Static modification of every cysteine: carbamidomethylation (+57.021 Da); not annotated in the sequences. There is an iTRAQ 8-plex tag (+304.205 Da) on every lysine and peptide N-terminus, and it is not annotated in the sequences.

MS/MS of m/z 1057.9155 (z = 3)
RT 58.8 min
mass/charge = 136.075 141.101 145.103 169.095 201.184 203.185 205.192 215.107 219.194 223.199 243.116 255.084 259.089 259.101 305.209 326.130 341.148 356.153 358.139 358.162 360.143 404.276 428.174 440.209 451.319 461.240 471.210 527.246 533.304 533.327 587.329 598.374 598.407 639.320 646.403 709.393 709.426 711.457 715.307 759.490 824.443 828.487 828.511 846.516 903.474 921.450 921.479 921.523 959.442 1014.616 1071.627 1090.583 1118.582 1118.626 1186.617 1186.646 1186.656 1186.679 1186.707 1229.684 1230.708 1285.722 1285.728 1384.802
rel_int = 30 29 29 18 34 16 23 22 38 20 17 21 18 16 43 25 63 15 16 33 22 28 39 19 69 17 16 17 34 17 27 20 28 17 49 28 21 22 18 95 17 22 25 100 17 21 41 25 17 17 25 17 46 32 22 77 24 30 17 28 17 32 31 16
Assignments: 451.319 (y1 +K); 711.457 (y3 +LF); 1229.684 (y8); 709.393 (y10++ +TS); 404.276 (b1 +V); 533.327 (b2 +E); 646.403 (b3 +L); 759.490 (b4 +L); 846.516 (b5 +S); 1014.616 (b7 +PA); 1071.627 (b8 +G); 1186.656 (b9 +D); 1285.728 (b10 +V); 1384.802 (b11 +V); 828.511 (b5-H2O); 259.101 (internal-SGN); 356.153 (internal-PSGN); 136.075 (imm Y); 305.209 (tag ion)
Proposed sequence: VELLSPAGDVVSAVLTSPSGNYLFK (confidence 99%)
Elemental formula: C131[13C]14H235N33[15N]2O43
Intensity explained: 37%
Precursor neutral mass: 3170.725 Da

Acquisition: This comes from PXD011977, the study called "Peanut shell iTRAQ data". The origin of the sample is Arachis hypogaea. Enzyme used for proteolysis: trypsin. The spectra were recorded on TripleTOF 5600.